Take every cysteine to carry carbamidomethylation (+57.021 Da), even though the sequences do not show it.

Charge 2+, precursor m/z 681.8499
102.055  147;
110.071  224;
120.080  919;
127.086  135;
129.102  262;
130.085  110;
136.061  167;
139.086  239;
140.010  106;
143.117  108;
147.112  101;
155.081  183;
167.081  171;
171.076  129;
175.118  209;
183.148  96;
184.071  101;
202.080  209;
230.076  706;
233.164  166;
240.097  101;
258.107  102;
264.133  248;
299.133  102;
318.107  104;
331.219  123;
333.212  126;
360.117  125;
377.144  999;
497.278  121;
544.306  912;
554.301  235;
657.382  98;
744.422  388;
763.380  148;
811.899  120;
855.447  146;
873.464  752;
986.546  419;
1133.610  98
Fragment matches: 147.11 = y1 +K, 333.21 = y3 +SV, 544.31 = y5 +PN, 744.42 = y7 +SL, 873.46 = y8 +E, 986.55 = y9 +I, 1133.61 = y10 +F, 230.08 = b2 +ND, 377.14 = b3 +F, 129.10 = y1-18, 130.09 = y1-17, 855.45 = y8-18, 360.12 = b3-17, 202.08 = a2, 299.13 = int(PNS), 102.06 = imm E, 120.08 = imm F
Rank 1: NDFIESLPNSVK
P(correct): 99%
Competing matches: -
Formula: C60H95N15O21; Theoretical neutral mass: 1361.6827 Da; Error: +1.9 ppm; Matched intensity: 66%; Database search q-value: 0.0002; Protein: Nucleosome assembly protein 1-like 5 (NAP1L5, H9FSW9); Position in protein: 67-78; Order not fixed by the main ion series: N1-D2, S6-L7, P8-N9, S10-V11

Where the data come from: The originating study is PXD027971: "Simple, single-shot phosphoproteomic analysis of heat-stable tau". The study's record names Macaca mulatta and Rattus norvegicus. Recorded for this sample: material: dorsolateral prefrontal cortex; time: 7 years of age; age group: young; extract: heat-stable fraction, TiO2 phosphopeptide enrichment. The peptides come from proteins digested with trypsin. Mass spectrometer used: Q Exactive.